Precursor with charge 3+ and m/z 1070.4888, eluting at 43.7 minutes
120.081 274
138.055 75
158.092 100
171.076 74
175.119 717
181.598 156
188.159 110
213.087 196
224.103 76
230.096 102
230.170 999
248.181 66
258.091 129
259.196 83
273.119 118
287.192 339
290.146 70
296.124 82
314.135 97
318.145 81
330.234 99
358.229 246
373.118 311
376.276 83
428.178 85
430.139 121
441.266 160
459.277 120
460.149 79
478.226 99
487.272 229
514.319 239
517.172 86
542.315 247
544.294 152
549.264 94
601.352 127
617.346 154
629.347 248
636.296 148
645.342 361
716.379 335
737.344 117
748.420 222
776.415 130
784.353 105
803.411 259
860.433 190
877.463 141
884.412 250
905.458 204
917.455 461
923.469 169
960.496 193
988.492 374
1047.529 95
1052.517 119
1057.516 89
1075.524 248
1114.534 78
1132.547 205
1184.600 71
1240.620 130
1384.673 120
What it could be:
  [TMT6plex]-QEGTASGGASGPC[Carbamidomethyl]DSSFGSGISVFTSASTDR 99%
Elemental formula: C128[13C]4H206N37[15N]O53S; Precursor error: +0.9 ppm; Bond coverage: 20 of 30; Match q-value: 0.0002; Observed mass: 3208.445 Da; Order not shown by the fragments: P12-F17, G18-S19, G20-V23, S28-T29
Ions assigned:
  120.081 immonium F
  158.092 y1-NH3
  175.119 y1
  230.096 PC[Carbamidomethyl]-CO internal
  230.170 tag ion
  258.091 PC[Carbamidomethyl] internal
  273.119 y2-NH3
  290.146 y2
  330.234 a1
  358.229 b1
  373.118 PC[Carbamidomethyl]D internal
  430.139 GPC[Carbamidomethyl]D internal
  459.277 a2
  460.149 PC[Carbamidomethyl]DS internal
  478.226 y4
  487.272 b2
  544.294 b3
  549.264 y5
  617.346 a4
  636.296 y6
  645.342 b4
  716.379 b5
  737.344 y7
  803.411 b6
  860.433 b7
  884.412 y8
  917.455 b8
  960.496 a9
  988.492 b9
  1047.529 a10
  1057.516 b10-H2O
  1075.524 b10
  1114.534 b11-H2O
  1132.547 b11
  1240.620 y12
  1384.673 y14

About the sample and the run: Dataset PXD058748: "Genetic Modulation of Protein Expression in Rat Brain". The sample under study is from Rattus norvegicus. Sample conditions: material: whole brain. The protein sample was treated with trypsin for digestion. Fragment spectra were generated by HCD and measured on Orbitrap Fusion.